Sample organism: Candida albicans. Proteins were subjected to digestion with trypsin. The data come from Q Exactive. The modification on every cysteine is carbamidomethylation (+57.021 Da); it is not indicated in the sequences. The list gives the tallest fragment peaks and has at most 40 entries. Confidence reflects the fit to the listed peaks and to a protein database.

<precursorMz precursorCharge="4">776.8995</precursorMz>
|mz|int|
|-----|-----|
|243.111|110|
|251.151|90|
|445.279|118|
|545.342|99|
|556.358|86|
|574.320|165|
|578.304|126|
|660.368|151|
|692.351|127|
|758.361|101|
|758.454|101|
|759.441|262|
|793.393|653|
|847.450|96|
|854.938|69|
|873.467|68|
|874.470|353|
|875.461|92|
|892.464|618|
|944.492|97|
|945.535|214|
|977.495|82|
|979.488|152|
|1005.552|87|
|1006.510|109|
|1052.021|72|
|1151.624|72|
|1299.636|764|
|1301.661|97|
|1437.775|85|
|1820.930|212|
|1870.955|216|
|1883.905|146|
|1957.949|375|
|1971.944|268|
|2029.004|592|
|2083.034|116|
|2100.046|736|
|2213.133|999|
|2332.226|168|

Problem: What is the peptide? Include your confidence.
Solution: HLVNNNTVIAASGNFDHDKLADAIEANLK
Confidence: 0.99

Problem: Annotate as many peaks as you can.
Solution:
  445.279 y4
  574.320 y5
  758.454 y7
  873.467 y8
  944.492 y9
  1437.775 y13
  1870.955 y17
  1957.949 y18
  979.488 y18(2+)
  2029.004 y19
  2100.046 y20
  2213.133 y21
  251.151 b2
  578.304 b5
  692.351 b6
  793.393 b7
  892.464 b8
  1005.552 b9
  2083.034 y20-17
  874.470 b8-18
Probably co-isolated: GGQISIEEDVPMSHSLEETLR, 3+, precursor 776.38. Ions: b3 243.111, y7 847.450, y11 1299.636, y17 1971.944